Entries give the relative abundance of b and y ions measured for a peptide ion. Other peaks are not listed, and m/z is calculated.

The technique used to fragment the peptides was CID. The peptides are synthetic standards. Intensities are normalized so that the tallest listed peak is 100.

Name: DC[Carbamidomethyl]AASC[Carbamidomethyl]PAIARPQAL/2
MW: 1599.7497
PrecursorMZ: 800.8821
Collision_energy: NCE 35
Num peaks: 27
347.102 3 b3
418.139 3 b4
428.250 10 y4
468.785 2 y9^2+
505.171 3 b5
548.800 1 y10^2+
584.352 16 y5
587.261 2 b11^2+
592.316 2 y11^2+
627.835 3 y12^2+
635.787 3 b12^2+
655.389 26 y6
663.353 4 y13^2+
665.202 9 b6
699.816 35 b13^2+
735.335 100 b14^2+
743.369 49 y14^2+
768.473 39 y7
833.292 4 b8
839.510 2 y8
936.562 31 y9
946.376 14 b9
1017.413 9 b10
1096.593 7 y10
1173.514 18 b11
1183.625 9 y11
1254.662 4 y12

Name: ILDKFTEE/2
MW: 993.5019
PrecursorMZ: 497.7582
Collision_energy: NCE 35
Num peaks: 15
148.060 4 y1
227.175 26 b2
277.103 3 y2
342.202 4 b3
378.151 2 y3
424.232 4 b7^2+
441.216 2 y7^2+
470.297 4 b4
525.219 2 y4
617.366 2 b5
653.314 5 y5
718.413 8 b6
768.341 100 y6
847.456 20 b7
881.425 12 y7

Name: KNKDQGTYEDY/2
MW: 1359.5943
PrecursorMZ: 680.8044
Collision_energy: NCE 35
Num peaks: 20
243.145 2 b2
297.108 4 y2
371.240 3 b3
426.151 2 y3
468.233 10 b8^2+
486.267 9 b4
532.754 12 b9^2+
589.214 5 y4
590.267 100 b10^2+
614.326 6 b5
671.347 5 b6
747.283 2 y6
772.395 10 b7
875.342 12 y7
935.458 10 b8
990.369 2 y8
1064.501 8 b9
1118.464 4 y9
1179.528 1 b10
1232.507 12 y10